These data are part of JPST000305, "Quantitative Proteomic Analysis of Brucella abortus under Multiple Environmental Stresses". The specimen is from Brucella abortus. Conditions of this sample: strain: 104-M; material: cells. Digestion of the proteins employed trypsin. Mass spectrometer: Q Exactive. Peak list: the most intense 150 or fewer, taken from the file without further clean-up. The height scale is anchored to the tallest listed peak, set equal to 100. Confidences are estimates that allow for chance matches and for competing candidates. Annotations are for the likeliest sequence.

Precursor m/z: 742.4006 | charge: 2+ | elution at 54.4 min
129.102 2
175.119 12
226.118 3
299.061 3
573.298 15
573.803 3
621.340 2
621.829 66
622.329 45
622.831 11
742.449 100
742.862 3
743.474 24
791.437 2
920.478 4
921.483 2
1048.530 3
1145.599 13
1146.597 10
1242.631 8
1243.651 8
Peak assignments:
621.829	y11++
622.329	y11++ M+1
573.298	y10++
1145.599	y10
175.119	y1
622.831	y11++ M+2
1146.597	y10 M+1
1242.631	y11
920.478	y8
573.803	y10++ M+1
226.118	int PQ
1048.530	y9
921.483	y8 M+1
791.437	y7
621.340	y5
Sequence: AGIPPQEAVAFVER [99%]
Modifications: none
Precursor error: +2.4 ppm
Matched intensity: 59%
Cleavages seen: 7 of 13
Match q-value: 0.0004
Protein's organism: Brucella abortus